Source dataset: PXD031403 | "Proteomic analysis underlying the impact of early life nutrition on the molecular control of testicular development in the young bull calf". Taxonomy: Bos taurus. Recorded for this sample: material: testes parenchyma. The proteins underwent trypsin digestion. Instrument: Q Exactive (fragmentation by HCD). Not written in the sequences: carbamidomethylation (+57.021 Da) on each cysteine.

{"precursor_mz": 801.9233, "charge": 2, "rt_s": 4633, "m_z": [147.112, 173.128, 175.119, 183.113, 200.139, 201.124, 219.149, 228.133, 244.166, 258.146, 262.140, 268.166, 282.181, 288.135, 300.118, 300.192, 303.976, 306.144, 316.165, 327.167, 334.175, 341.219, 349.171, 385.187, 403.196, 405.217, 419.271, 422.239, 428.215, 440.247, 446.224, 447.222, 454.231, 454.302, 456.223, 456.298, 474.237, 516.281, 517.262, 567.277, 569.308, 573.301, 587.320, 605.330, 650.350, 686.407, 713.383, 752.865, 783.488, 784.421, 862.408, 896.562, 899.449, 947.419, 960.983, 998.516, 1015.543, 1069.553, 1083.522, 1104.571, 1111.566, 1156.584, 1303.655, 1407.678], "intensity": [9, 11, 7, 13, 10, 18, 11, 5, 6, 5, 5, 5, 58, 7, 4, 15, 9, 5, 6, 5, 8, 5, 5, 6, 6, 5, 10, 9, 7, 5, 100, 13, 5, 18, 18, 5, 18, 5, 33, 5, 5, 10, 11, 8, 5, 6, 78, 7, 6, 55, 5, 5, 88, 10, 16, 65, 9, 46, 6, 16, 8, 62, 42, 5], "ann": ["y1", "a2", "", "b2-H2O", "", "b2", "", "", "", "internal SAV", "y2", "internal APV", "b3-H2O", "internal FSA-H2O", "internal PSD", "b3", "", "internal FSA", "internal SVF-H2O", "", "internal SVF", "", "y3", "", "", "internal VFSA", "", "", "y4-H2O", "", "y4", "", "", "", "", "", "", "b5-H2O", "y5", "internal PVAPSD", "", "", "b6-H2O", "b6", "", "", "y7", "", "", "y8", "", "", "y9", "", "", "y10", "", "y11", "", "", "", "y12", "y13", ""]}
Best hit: LSVFSAVDAPVAPSDK (prob. 99%)
Molecular formula: C72H115N17O24; Calculated monoisotopic mass: 1601.8301 Da; Precursor error: +1.2 ppm; Intensity explained: 73%; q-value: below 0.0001; Protein match: Pitrilysin metalloproteinase 1 (PITRM1, F1MFA3); Species: Bos taurus; Order taken from the database: L1-S2, P10-V11